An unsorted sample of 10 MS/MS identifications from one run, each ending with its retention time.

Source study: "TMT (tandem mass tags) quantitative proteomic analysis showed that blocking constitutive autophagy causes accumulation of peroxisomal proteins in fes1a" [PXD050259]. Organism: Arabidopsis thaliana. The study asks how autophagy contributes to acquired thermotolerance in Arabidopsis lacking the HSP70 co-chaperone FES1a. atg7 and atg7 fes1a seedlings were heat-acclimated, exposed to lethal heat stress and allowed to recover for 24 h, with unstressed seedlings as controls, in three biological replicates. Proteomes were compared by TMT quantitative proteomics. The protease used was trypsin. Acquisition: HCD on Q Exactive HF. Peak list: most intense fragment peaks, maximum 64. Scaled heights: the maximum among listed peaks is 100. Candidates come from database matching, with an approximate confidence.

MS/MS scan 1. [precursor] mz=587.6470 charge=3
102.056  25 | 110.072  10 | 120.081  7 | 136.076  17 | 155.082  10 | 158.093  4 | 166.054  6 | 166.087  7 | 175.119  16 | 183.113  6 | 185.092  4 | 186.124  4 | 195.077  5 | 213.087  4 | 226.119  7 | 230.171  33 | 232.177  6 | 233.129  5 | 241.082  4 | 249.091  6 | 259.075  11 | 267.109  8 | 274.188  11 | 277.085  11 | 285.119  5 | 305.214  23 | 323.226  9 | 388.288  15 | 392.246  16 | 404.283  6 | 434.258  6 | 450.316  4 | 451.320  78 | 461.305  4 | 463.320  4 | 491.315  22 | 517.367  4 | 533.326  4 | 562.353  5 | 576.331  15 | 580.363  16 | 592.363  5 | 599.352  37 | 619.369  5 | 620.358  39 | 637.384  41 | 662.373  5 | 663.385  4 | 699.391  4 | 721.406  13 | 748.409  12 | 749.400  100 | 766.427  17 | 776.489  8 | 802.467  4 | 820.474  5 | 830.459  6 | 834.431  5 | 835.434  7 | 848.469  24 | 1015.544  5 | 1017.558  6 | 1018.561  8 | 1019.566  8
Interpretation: (tmtpro)-SVEEVM(ox)EGEK(tmtpro)
Assignment confidence: almost certain
Other possibilities: n/a
Peak annotations:
102.056  25 [immonium E] | 110.072  10 [?] | 120.081  7 [?] | 136.076  17 [?] | 155.082  10 [?] | 158.093  4 [?] | 166.054  6 [?] | 166.087  7 [?] | 175.119  16 [?] | 183.113  6 [?] | 185.092  4 [?] | 186.124  4 [?] | 195.077  5 [?] | 213.087  4 [?] | 226.119  7 [?] | 230.171  33 [?] | 232.177  6 [?] | 233.129  5 [?] | 241.082  4 [?] | 249.091  6 [int. M(ox)E-CO] | 259.075  11 [int. M(ox)E-H2O] | 267.109  8 [?] | 274.188  11 [?] | 277.085  11 [int. M(ox)E] | 285.119  5 [?] | 305.214  23 [intact tag] | 323.226  9 [?] | 388.288  15 [?] | 392.246  16 [b1] | 404.283  6 [?] | 434.258  6 [?] | 450.316  4 [?] | 451.320  78 [y1] | 461.305  4 [?] | 463.320  4 [a2] | 491.315  22 [b2] | 517.367  4 [?] | 533.326  4 [?] | 562.353  5 [y2-H2O] | 576.331  15 [?] | 580.363  16 [y2] | 592.363  5 [a3] | 599.352  37 [?] | 619.369  5 [y3-H2O] | 620.358  39 [b3] | 637.384  41 [y3] | 662.373  5 [?] | 663.385  4 [?] | 699.391  4 [?] | 721.406  13 [a4] | 748.409  12 [y4-H2O] | 749.400  100 [b4] | 766.427  17 [y4] | 776.489  8 [?] | 802.467  4 [?] | 820.474  5 [a5] | 830.459  6 [b5-H2O] | 834.431  5 [?] | 835.434  7 [?] | 848.469  24 [b5] | 1015.544  5 [?] | 1017.558  6 [?] | 1018.561  8 [?] | 1019.566  8 [?]
tR = 40.8 min

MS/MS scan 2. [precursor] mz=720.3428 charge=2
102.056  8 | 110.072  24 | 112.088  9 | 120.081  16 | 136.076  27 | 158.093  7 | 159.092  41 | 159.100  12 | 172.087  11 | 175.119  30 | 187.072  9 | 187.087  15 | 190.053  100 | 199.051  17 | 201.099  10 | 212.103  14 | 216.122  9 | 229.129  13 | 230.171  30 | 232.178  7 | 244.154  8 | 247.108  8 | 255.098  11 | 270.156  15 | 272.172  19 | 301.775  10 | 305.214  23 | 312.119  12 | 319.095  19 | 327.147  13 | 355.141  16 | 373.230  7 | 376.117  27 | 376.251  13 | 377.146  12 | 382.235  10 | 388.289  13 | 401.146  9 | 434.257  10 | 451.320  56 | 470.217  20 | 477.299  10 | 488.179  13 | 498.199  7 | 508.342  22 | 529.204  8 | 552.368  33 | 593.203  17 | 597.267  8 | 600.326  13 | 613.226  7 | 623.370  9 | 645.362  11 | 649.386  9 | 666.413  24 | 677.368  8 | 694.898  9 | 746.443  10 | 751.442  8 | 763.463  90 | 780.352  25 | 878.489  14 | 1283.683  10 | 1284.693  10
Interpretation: (ac)-M(ox)EGWDPNTK(tmtpro)
Assignment confidence: almost certain
Other possibilities: n/a
Peak annotations:
102.056  8 [immonium E] | 110.072  24 [?] | 112.088  9 [?] | 120.081  16 [?] | 136.076  27 [?] | 158.093  7 [?] | 159.092  41 [immonium W] | 159.100  12 [?] | 172.087  11 [?] | 175.119  30 [?] | 187.072  9 [?] | 187.087  15 [?] | 190.053  100 [b1] | 199.051  17 [?] | 201.099  10 [?] | 212.103  14 [?] | 216.122  9 [?] | 229.129  13 [?] | 230.171  30 [?] | 232.178  7 [?] | 244.154  8 [?] | 247.108  8 [?] | 255.098  11 [b2-CH4SO] | 270.156  15 [?] | 272.172  19 [?] | 301.775  10 [?] | 305.214  23 [intact tag] | 312.119  12 [b3-CH4SO] | 319.095  19 [b2] | 327.147  13 [?] | 355.141  16 [?] | 373.230  7 [y4-H2O^2] | 376.117  27 [b3] | 376.251  13 [?] | 377.146  12 [?] | 382.235  10 [y4^2] | 388.289  13 [?] | 401.146  9 [?] | 434.257  10 [?] | 451.320  56 [y1] | 470.217  20 [?] | 477.299  10 [?] | 488.179  13 [int. EGWD] | 498.199  7 [b4-CH4SO] | 508.342  22 [?] | 529.204  8 [?] | 552.368  33 [y2] | 593.203  17 [?] | 597.267  8 [?] | 600.326  13 [?] | 613.226  7 [b5-CH4SO] | 623.370  9 [?] | 645.362  11 [?] | 649.386  9 [y3-NH3] | 666.413  24 [y3] | 677.368  8 [?] | 694.898  9 [?] | 746.443  10 [y4-NH3] | 751.442  8 [?] | 763.463  90 [y4] | 780.352  25 [?] | 878.489  14 [y5] | 1283.683  10 [?] | 1284.693  10 [?]
tR = 50.1 min

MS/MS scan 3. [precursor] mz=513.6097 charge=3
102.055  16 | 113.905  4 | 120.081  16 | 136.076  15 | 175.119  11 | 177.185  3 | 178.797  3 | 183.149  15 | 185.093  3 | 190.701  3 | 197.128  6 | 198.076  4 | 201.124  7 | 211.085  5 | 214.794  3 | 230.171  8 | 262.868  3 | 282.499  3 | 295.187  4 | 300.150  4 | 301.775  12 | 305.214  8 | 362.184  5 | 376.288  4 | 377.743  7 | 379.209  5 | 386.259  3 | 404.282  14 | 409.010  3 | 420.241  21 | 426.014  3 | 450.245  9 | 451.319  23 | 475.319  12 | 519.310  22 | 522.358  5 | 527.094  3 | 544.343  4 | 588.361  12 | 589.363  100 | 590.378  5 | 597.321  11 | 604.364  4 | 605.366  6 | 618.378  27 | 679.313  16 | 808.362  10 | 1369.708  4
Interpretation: (tmtpro)-DVVLEGGDAFGR
Assignment confidence: almost certain
Other possibilities: n/a
Peak annotations:
102.055  16 [immonium E] | 113.905  4 [?] | 120.081  16 [immonium F] | 136.076  15 [?] | 175.119  11 [y1] | 177.185  3 [?] | 178.797  3 [?] | 183.149  15 [?] | 185.093  3 [?] | 190.701  3 [?] | 197.128  6 [?] | 198.076  4 [?] | 201.124  7 [?] | 211.085  5 [?] | 214.794  3 [?] | 230.171  8 [?] | 262.868  3 [?] | 282.499  3 [?] | 295.187  4 [?] | 300.150  4 [?] | 301.775  12 [?] | 305.214  8 [intact tag] | 362.184  5 [y3-NH3] | 376.288  4 [?] | 377.743  7 [?] | 379.209  5 [y3] | 386.259  3 [?] | 404.282  14 [?] | 409.010  3 [?] | 420.241  21 [b1] | 426.014  3 [?] | 450.245  9 [y4] | 451.319  23 [?] | 475.319  12 [?] | 519.310  22 [b2] | 522.358  5 [?] | 527.094  3 [?] | 544.343  4 [?] | 588.361  12 [?] | 589.363  100 [?] | 590.378  5 [a3] | 597.321  11 [?] | 604.364  4 [?] | 605.366  6 [?] | 618.378  27 [b3] | 679.313  16 [y7] | 808.362  10 [y8] | 1369.708  4 [?]
tR = 63.4 min

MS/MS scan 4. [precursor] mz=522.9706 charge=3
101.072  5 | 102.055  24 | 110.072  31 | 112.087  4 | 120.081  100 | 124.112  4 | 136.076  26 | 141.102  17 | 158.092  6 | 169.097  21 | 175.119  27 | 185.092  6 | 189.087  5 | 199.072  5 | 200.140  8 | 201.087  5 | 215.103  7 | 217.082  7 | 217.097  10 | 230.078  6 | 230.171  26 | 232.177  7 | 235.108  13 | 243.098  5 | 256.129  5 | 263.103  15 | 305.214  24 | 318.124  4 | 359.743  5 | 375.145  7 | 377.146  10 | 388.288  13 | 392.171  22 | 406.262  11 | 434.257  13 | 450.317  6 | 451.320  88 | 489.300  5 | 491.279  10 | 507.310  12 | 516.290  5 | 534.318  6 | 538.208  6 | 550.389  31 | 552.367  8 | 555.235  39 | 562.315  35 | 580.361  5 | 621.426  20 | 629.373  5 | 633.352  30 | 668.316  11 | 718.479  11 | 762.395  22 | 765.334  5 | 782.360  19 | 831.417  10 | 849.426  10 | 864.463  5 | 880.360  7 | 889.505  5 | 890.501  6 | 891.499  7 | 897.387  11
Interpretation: (tmtpro)-EGAAESPAVK(tmtpro)
Assignment confidence: almost certain
Other possibilities: n/a
Peak annotations:
101.072  5 [?] | 102.055  24 [immonium E] | 110.072  31 [?] | 112.087  4 [?] | 120.081  100 [?] | 124.112  4 [?] | 136.076  26 [?] | 141.102  17 [?] | 158.092  6 [?] | 169.097  21 [?] | 175.119  27 [?] | 185.092  6 [?] | 189.087  5 [?] | 199.072  5 [?] | 200.140  8 [?] | 201.087  5 [?] | 215.103  7 [?] | 217.082  7 [?] | 217.097  10 [?] | 230.078  6 [?] | 230.171  26 [?] | 232.177  7 [?] | 235.108  13 [?] | 243.098  5 [?] | 256.129  5 [int. SPA] | 263.103  15 [?] | 305.214  24 [intact tag] | 318.124  4 [?] | 359.743  5 [y4^2] | 375.145  7 [?] | 377.146  10 [?] | 388.288  13 [?] | 392.171  22 [?] | 406.262  11 [a1] | 434.257  13 [b1] | 450.317  6 [?] | 451.320  88 [y1] | 489.300  5 [?] | 491.279  10 [b2] | 507.310  12 [?] | 516.290  5 [?] | 534.318  6 [a3] | 538.208  6 [?] | 550.389  31 [y2] | 552.367  8 [?] | 555.235  39 [?] | 562.315  35 [b3] | 580.361  5 [?] | 621.426  20 [y3] | 629.373  5 [?] | 633.352  30 [b4] | 668.316  11 [?] | 718.479  11 [y4] | 762.395  22 [b5] | 765.334  5 [?] | 782.360  19 [?] | 831.417  10 [b6-H2O] | 849.426  10 [b6] | 864.463  5 [?] | 880.360  7 [?] | 889.505  5 [?] | 890.501  6 [?] | 891.499  7 [?] | 897.387  11 [?]
tR = 33.3 min

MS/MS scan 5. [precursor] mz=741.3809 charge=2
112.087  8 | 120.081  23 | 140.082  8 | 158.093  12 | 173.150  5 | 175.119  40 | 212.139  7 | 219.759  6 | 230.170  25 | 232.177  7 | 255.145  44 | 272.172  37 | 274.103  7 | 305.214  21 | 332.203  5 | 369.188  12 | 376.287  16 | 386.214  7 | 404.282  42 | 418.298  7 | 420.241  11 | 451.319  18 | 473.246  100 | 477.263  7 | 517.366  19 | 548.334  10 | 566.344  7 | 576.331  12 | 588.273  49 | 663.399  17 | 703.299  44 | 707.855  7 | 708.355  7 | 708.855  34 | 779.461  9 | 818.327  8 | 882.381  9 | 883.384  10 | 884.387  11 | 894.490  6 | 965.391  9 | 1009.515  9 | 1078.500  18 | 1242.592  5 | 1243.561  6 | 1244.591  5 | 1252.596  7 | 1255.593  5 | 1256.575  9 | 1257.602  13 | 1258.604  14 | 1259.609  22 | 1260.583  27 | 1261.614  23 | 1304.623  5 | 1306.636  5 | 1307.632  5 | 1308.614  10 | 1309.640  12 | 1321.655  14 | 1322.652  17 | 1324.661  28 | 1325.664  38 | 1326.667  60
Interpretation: (tmtpro)-VLFDDDSNPR
Assignment confidence: almost certain
Other possibilities: n/a
Peak annotations:
112.087  8 [immonium R-NH3] | 120.081  23 [immonium F] | 140.082  8 [?] | 158.093  12 [y1-NH3] | 173.150  5 [?] | 175.119  40 [y1] | 212.139  7 [?] | 219.759  6 [?] | 230.170  25 [?] | 232.177  7 [?] | 255.145  44 [y2-NH3] | 272.172  37 [y2] | 274.103  7 [?] | 305.214  21 [intact tag] | 332.203  5 [?] | 369.188  12 [y3-NH3] | 376.287  16 [a1] | 386.214  7 [y3] | 404.282  42 [b1] | 418.298  7 [?] | 420.241  11 [?] | 451.319  18 [?] | 473.246  100 [y4] | 477.263  7 [?] | 517.366  19 [b2] | 548.334  10 [?] | 566.344  7 [?] | 576.331  12 [?] | 588.273  49 [y5] | 663.399  17 [?] | 703.299  44 [y6] | 707.855  7 [?] | 708.355  7 [?] | 708.855  34 [?] | 779.461  9 [b4] | 818.327  8 [y7] | 882.381  9 [?] | 883.384  10 [?] | 884.387  11 [?] | 894.490  6 [b5] | 965.391  9 [y8] | 1009.515  9 [b6] | 1078.500  18 [?] | 1242.592  5 [?] | 1243.561  6 [?] | 1244.591  5 [?] | 1252.596  7 [?] | 1255.593  5 [?] | 1256.575  9 [?] | 1257.602  13 [?] | 1258.604  14 [?] | 1259.609  22 [?] | 1260.583  27 [?] | 1261.614  23 [?] | 1304.623  5 [?] | 1306.636  5 [?] | 1307.632  5 [b9] | 1308.614  10 [?] | 1309.640  12 [?] | 1321.655  14 [?] | 1322.652  17 [?] | 1324.661  28 [?] | 1325.664  38 [?] | 1326.667  60 [?]
tR = 58.1 min

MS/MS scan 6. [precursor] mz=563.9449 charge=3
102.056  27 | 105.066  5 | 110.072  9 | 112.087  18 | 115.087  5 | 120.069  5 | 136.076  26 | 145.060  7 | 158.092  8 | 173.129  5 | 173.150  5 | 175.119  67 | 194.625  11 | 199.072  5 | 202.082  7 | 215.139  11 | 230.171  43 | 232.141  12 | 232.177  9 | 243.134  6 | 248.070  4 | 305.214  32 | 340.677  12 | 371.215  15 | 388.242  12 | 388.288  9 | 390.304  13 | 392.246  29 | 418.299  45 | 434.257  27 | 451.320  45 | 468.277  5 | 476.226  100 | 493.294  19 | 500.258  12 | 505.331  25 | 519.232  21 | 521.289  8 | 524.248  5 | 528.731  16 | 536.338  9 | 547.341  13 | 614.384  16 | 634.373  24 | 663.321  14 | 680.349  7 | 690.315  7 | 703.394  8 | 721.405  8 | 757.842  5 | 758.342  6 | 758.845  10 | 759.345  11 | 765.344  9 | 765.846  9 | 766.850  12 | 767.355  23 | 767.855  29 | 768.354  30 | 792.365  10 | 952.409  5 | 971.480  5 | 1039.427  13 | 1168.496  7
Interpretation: (tmtpro)-SLESC(cam)EYEGRR
Assignment confidence: almost certain
Other possibilities: n/a
Peak annotations:
102.056  27 [immonium E] | 105.066  5 [?] | 110.072  9 [?] | 112.087  18 [immonium R-NH3] | 115.087  5 [?] | 120.069  5 [?] | 136.076  26 [immonium Y] | 145.060  7 [?] | 158.092  8 [y1-NH3] | 173.129  5 [?] | 173.150  5 [?] | 175.119  67 [y1] | 194.625  11 [y3^2] | 199.072  5 [?] | 202.082  7 [?] | 215.139  11 [?] | 230.171  43 [?] | 232.141  12 [?] | 232.177  9 [?] | 243.134  6 [?] | 248.070  4 [?] | 305.214  32 [intact tag] | 340.677  12 [y5^2] | 371.215  15 [y3-NH3] | 388.242  12 [y3] | 388.288  9 [?] | 390.304  13 [?] | 392.246  29 [b1] | 418.299  45 [?] | 434.257  27 [?] | 451.320  45 [?] | 468.277  5 [?] | 476.226  100 [?] | 493.294  19 [?] | 500.258  12 [y4-NH3] | 505.331  25 [b2] | 519.232  21 [?] | 521.289  8 [?] | 524.248  5 [?] | 528.731  16 [y8^2] | 536.338  9 [?] | 547.341  13 [?] | 614.384  16 [?] | 634.373  24 [b3] | 663.321  14 [y5-NH3] | 680.349  7 [y5] | 690.315  7 [?] | 703.394  8 [b4-H2O] | 721.405  8 [b4] | 757.842  5 [?] | 758.342  6 [?] | 758.845  10 [?] | 759.345  11 [?] | 765.344  9 [?] | 765.846  9 [?] | 766.850  12 [?] | 767.355  23 [?] | 767.855  29 [?] | 768.354  30 [?] | 792.365  10 [y6-NH3] | 952.409  5 [?] | 971.480  5 [?] | 1039.427  13 [y8-NH3] | 1168.496  7 [?]
tR = 28.8 min

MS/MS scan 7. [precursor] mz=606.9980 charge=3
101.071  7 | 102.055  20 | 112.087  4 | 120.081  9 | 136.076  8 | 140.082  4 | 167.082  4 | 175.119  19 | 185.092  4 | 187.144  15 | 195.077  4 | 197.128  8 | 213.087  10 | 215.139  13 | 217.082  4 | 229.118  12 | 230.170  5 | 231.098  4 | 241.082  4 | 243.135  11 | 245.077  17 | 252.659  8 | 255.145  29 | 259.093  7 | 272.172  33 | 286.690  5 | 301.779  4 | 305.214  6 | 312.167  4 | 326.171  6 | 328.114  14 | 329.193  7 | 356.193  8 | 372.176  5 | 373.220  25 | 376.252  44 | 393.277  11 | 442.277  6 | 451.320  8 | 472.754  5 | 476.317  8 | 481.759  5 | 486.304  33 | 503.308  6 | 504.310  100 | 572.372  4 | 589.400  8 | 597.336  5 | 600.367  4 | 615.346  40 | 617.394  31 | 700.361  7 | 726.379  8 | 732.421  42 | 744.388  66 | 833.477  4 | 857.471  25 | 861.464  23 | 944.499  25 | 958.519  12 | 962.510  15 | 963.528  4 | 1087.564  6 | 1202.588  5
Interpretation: (tmtpro)-AQIDETLEEITPR
Assignment confidence: almost certain
Other possibilities: n/a
Peak annotations:
101.071  7 [immonium Q] | 102.055  20 [immonium E] | 112.087  4 [immonium R-NH3] | 120.081  9 [?] | 136.076  8 [?] | 140.082  4 [?] | 167.082  4 [?] | 175.119  19 [y1] | 185.092  4 [?] | 187.144  15 [int. TL-CO] | 195.077  4 [?] | 197.128  8 [int. TL-H2O] | 213.087  10 [int. ET-H2O] | 215.139  13 [int. TL] | 217.082  4 [int. DE-CO] | 229.118  12 [int. ID] | 230.170  5 [?] | 231.098  4 [int. ET] | 241.082  4 [int. EE-H2O] | 243.135  11 [int. LE] | 245.077  17 [int. DE] | 252.659  8 [?] | 255.145  29 [y2-NH3] | 259.093  7 [int. EE] | 272.172  33 [y2] | 286.690  5 [?] | 301.779  4 [?] | 305.214  6 [intact tag] | 312.167  4 [?] | 326.171  6 [?] | 328.114  14 [?] | 329.193  7 [?] | 356.193  8 [y3-NH3] | 372.176  5 [int. LEE] | 373.220  25 [y3] | 376.252  44 [b1] | 393.277  11 [?] | 442.277  6 [?] | 451.320  8 [?] | 472.754  5 [?] | 476.317  8 [a2] | 481.759  5 [?] | 486.304  33 [y4] | 503.308  6 [?] | 504.310  100 [b2] | 572.372  4 [?] | 589.400  8 [a3] | 597.336  5 [y5-H2O] | 600.367  4 [b3-NH3] | 615.346  40 [y5] | 617.394  31 [b3] | 700.361  7 [?] | 726.379  8 [y6-H2O] | 732.421  42 [b4] | 744.388  66 [y6] | 833.477  4 [?] | 857.471  25 [y7] | 861.464  23 [b5] | 944.499  25 [b6-H2O] | 958.519  12 [y8] | 962.510  15 [b6] | 963.528  4 [?] | 1087.564  6 [y9] | 1202.588  5 [y10]
tR = 75.5 min

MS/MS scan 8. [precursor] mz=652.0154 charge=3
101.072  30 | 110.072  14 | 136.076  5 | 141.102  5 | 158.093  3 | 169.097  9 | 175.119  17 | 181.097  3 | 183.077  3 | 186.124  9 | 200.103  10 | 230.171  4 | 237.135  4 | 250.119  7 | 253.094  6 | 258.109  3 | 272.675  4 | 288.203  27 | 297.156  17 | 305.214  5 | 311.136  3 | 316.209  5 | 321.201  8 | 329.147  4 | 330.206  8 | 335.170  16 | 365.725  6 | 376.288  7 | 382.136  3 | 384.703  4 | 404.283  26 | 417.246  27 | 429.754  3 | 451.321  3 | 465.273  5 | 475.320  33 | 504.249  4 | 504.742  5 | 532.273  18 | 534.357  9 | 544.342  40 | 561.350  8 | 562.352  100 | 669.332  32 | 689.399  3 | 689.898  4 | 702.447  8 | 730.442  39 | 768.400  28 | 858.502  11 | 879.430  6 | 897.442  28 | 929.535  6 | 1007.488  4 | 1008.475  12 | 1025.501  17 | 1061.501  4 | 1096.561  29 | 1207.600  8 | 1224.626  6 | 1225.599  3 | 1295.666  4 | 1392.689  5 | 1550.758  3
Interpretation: (tmtpro)-VASPAQAQEVHDELR
Assignment confidence: almost certain
Other possibilities: n/a
Peak annotations:
101.072  30 [immonium Q] | 110.072  14 [immonium H] | 136.076  5 [?] | 141.102  5 [int. PA-CO] | 158.093  3 [y1-NH3] | 169.097  9 [int. PA] | 175.119  17 [y1] | 181.097  3 [?] | 183.077  3 [?] | 186.124  9 [?] | 200.103  10 [int. AQ] | 230.171  4 [?] | 237.135  4 [int. VH] | 250.119  7 [?] | 253.094  6 [int. HD] | 258.109  3 [int. QE] | 272.675  4 [?] | 288.203  27 [y2] | 297.156  17 [int. PAQ] | 305.214  5 [intact tag] | 311.136  3 [int. AQE-H2O] | 316.209  5 [?] | 321.201  8 [?] | 329.147  4 [int. AQE] | 330.206  8 [?] | 335.170  16 [y5^2] | 365.725  6 [?] | 376.288  7 [a1] | 382.136  3 [int. HDE] | 384.703  4 [y6^2] | 404.283  26 [b1] | 417.246  27 [y3] | 429.754  3 [?] | 451.321  3 [?] | 465.273  5 [?] | 475.320  33 [b2] | 504.249  4 [y8-H2O^2] | 504.742  5 [y8-NH3^2] | 532.273  18 [y4] | 534.357  9 [a3] | 544.342  40 [b3-H2O] | 561.350  8 [?] | 562.352  100 [b3] | 669.332  32 [y5] | 689.399  3 [?] | 689.898  4 [?] | 702.447  8 [a5] | 730.442  39 [b5] | 768.400  28 [y6] | 858.502  11 [b6] | 879.430  6 [y7-H2O] | 897.442  28 [y7] | 929.535  6 [b7] | 1007.488  4 [y8-H2O] | 1008.475  12 [y8-NH3] | 1025.501  17 [y8] | 1061.501  4 [?] | 1096.561  29 [?] | 1207.600  8 [?] | 1224.626  6 [?] | 1225.599  3 [?] | 1295.666  4 [?] | 1392.689  5 [y12] | 1550.758  3 [y14]
tR = 41.6 min

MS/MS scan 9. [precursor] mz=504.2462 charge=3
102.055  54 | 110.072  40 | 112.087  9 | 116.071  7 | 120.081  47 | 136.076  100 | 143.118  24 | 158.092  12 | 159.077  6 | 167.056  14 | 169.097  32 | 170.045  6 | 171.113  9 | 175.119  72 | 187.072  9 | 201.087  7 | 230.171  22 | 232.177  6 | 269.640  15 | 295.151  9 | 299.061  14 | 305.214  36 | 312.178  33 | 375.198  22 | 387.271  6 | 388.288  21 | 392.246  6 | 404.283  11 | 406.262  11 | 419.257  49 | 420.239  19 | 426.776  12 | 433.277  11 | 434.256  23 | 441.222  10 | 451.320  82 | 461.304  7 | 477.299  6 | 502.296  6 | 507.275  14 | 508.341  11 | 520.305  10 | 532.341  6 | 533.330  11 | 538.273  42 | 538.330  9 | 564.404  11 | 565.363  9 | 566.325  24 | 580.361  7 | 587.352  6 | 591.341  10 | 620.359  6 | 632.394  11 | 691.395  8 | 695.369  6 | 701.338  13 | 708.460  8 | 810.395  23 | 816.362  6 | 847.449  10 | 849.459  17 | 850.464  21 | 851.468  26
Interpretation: (tmtpro)-NFEDYPEHR
Assignment confidence: almost certain
Other possibilities: n/a
Peak annotations:
102.055  54 [immonium E] | 110.072  40 [immonium H] | 112.087  9 [immonium R-NH3] | 116.071  7 [?] | 120.081  47 [immonium F] | 136.076  100 [immonium Y] | 143.118  24 [?] | 158.092  12 [y1-NH3] | 159.077  6 [?] | 167.056  14 [?] | 169.097  32 [?] | 170.045  6 [?] | 171.113  9 [?] | 175.119  72 [y1] | 187.072  9 [?] | 201.087  7 [?] | 230.171  22 [?] | 232.177  6 [?] | 269.640  15 [y4^2] | 295.151  9 [y2-NH3] | 299.061  14 [?] | 305.214  36 [intact tag] | 312.178  33 [y2] | 375.198  22 [?] | 387.271  6 [?] | 388.288  21 [?] | 392.246  6 [?] | 404.283  11 [?] | 406.262  11 [?] | 419.257  49 [b1] | 420.239  19 [?] | 426.776  12 [?] | 433.277  11 [?] | 434.256  23 [?] | 441.222  10 [y3] | 451.320  82 [?] | 461.304  7 [?] | 477.299  6 [?] | 502.296  6 [?] | 507.275  14 [?] | 508.341  11 [?] | 520.305  10 [?] | 532.341  6 [?] | 533.330  11 [?] | 538.273  42 [y4] | 538.330  9 [a2] | 564.404  11 [?] | 565.363  9 [?] | 566.325  24 [b2] | 580.361  7 [?] | 587.352  6 [?] | 591.341  10 [?] | 620.359  6 [?] | 632.394  11 [?] | 691.395  8 [?] | 695.369  6 [b3] | 701.338  13 [y5] | 708.460  8 [?] | 810.395  23 [b4] | 816.362  6 [y6] | 847.449  10 [?] | 849.459  17 [?] | 850.464  21 [?] | 851.468  26 [?]
tR = 35.6 min

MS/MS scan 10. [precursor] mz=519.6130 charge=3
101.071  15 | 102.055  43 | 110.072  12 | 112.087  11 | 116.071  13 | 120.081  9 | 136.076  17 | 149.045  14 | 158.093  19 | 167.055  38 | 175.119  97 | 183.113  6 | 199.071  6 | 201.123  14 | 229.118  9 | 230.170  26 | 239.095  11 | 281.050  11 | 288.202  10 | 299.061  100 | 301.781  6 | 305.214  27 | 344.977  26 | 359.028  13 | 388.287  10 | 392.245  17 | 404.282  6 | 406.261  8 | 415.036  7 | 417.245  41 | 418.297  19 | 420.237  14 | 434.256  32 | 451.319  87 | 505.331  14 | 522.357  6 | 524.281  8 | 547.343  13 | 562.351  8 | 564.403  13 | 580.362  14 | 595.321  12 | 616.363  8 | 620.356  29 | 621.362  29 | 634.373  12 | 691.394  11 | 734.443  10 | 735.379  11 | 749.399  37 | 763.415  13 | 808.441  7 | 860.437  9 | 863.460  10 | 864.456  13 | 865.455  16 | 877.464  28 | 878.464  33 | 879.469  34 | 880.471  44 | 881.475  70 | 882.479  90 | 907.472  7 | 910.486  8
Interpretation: (tmtpro)-EISEAQASVYR
Assignment confidence: almost certain
Other possibilities: n/a
Peak annotations:
101.071  15 [immonium Q] | 102.055  43 [immonium E] | 110.072  12 [?] | 112.087  11 [immonium R-NH3] | 116.071  13 [?] | 120.081  9 [?] | 136.076  17 [immonium Y] | 149.045  14 [?] | 158.093  19 [y1-NH3] | 167.055  38 [?] | 175.119  97 [y1] | 183.113  6 [?] | 199.071  6 [?] | 201.123  14 [?] | 229.118  9 [?] | 230.170  26 [?] | 239.095  11 [?] | 281.050  11 [?] | 288.202  10 [?] | 299.061  100 [?] | 301.781  6 [?] | 305.214  27 [intact tag] | 344.977  26 [?] | 359.028  13 [?] | 388.287  10 [?] | 392.245  17 [?] | 404.282  6 [?] | 406.261  8 [a1] | 415.036  7 [?] | 417.245  41 [?] | 418.297  19 [?] | 420.237  14 [?] | 434.256  32 [b1] | 451.319  87 [?] | 505.331  14 [?] | 522.357  6 [?] | 524.281  8 [y4] | 547.343  13 [b2] | 562.351  8 [?] | 564.403  13 [?] | 580.362  14 [?] | 595.321  12 [y5] | 616.363  8 [b3-H2O] | 620.356  29 [?] | 621.362  29 [?] | 634.373  12 [b3] | 691.394  11 [?] | 734.443  10 [?] | 735.379  11 [?] | 749.399  37 [?] | 763.415  13 [b4] | 808.441  7 [?] | 860.437  9 [?] | 863.460  10 [?] | 864.456  13 [?] | 865.455  16 [?] | 877.464  28 [?] | 878.464  33 [?] | 879.469  34 [?] | 880.471  44 [?] | 881.475  70 [?] | 882.479  90 [?] | 907.472  7 [?] | 910.486  8 [?]
tR = 44.1 min